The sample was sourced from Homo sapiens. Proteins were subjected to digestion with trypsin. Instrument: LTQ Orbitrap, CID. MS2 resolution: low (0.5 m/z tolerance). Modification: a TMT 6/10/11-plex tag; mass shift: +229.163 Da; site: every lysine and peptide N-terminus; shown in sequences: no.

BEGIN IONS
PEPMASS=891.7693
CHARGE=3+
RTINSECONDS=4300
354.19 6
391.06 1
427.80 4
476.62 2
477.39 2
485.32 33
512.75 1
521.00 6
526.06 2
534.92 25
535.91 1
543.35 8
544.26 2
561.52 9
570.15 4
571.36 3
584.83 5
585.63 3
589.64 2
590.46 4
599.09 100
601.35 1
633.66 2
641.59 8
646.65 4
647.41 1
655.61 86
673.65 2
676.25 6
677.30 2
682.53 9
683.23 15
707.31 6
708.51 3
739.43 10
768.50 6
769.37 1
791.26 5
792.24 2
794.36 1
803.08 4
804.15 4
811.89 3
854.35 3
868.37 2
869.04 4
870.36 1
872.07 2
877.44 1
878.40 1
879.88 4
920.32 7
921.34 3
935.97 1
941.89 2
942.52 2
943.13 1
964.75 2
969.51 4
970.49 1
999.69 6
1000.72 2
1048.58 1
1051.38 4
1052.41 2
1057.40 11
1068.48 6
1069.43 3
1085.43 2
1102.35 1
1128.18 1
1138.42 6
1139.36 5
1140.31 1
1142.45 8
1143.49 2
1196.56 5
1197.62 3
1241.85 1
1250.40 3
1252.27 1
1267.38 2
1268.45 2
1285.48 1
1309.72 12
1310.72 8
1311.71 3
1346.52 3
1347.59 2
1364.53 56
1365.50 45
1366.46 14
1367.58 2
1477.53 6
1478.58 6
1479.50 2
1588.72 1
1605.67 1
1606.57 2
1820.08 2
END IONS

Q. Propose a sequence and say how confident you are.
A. {"ILNHFDVQLPESMEDDGLSER": 0.99}

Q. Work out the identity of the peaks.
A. 354.19 = b4 2+, 427.80 = b5 2+, 485.32 = b6 2+, 534.92 = b7 2+, 543.35 = y5-H2O, 599.09 = b8 2+, 655.61 = b9 2+, 676.25 = y6, 677.30 = y6 isotope, 683.23 = y12 2+, 707.31 = b4, 708.51 = b4 isotope, 739.43 = y13 2+, 768.50 = b11 2+, 791.26 = y7, 792.24 = y7 isotope, 811.89 = b12 2+, 854.35 = b5, 868.37 = b13-H2O 2+, 920.32 = y8, 921.34 = y8 isotope, 941.89 = b14 2+, 969.51 = b6, 970.49 = b6 isotope, 999.69 = b15 2+, 1051.38 = y9, 1052.41 = y9 isotope, 1057.40 = b16 2+, 1068.48 = b7, 1069.43 = b7 isotope, 1138.42 = y10, 1139.36 = y10 isotope, 1196.56 = b8, 1197.62 = b8 isotope, 1267.38 = y11, 1268.45 = y11 isotope, 1309.72 = b9, 1310.72 = b9 isotope, 1346.52 = y12-H2O, 1347.59 = y12-H2O isotope, 1364.53 = y12, 1365.50 = y12 isotope, 1477.53 = y13, 1478.58 = y13 isotope, 1605.67 = y14

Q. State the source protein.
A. Small subunit processome component 20 homolog (UTP20, O75691), residues 652 to 672.

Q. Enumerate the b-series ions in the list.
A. b4, b5, b6, b7, b8, b9, b11, b12, b14, b15 and b16.